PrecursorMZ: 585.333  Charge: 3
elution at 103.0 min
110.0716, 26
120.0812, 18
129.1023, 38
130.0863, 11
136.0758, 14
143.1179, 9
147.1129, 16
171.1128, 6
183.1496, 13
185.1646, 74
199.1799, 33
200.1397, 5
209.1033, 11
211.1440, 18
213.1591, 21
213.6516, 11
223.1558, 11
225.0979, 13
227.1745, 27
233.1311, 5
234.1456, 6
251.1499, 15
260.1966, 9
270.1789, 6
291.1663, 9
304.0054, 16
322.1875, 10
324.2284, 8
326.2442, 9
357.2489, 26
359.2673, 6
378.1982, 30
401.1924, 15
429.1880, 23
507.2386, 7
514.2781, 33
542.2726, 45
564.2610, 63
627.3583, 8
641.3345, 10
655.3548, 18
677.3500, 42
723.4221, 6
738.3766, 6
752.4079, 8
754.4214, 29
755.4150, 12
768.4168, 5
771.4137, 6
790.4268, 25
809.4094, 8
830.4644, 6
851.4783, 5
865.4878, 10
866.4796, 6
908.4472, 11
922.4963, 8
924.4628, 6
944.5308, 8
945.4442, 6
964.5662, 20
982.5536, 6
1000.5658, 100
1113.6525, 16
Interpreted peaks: y1 at 147.1129; y2 at 234.1456; y3 at 291.1663; y4 at 378.1982; y5 at 507.2386; y6 at 564.2610; y7 at 677.3500; y8 at 790.4268; y10 at 1000.5658; y11 at 1113.6525; y15++ at 771.4137; b2 at 213.1591; b3 at 270.1789; b6 at 641.3345; b7 at 754.4214; b8 at 851.4783; b9 at 964.5662; y1-H2O at 129.1023; y1-NH3 at 130.0863; y10-H2O at 982.5536; b14-H2O++ at 723.4221; a2 at 185.1646; int(LG-CO) at 143.1179; int(LG) at 171.1128; int(LP-CO) at 183.1496; int(II-CO) at 199.1799; int(AH) at 209.1033; int(LP) at 211.1440; int(HL-CO) at 223.1558; int(II) at 227.1745; int(HL) at 251.1499; int(AHL) at 322.1875; int(LPI) at 324.2284; int(GYAH) at 429.1880; imm H at 110.0716; imm Y at 136.0758
Ranking:
1) VLGYAHLPIILGESGSK	99%
Modifications: none
Explained intensity: 70%
Cleavages seen: 13 of 16
Protein match: Glutamate--tRNA ligase (gltX, A0AAI8QG78)
Organism: Helicobacter cinaedi

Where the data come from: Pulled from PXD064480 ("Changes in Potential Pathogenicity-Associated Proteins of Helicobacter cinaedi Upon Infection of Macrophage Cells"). Source species: Helicobacter cinaedi CCUG 18818 = ATCC BAA-847. The sample: strain: ATCC BAA-847. Peptides were generated by digestion with trypsin. Acquired on Q Exactive HF.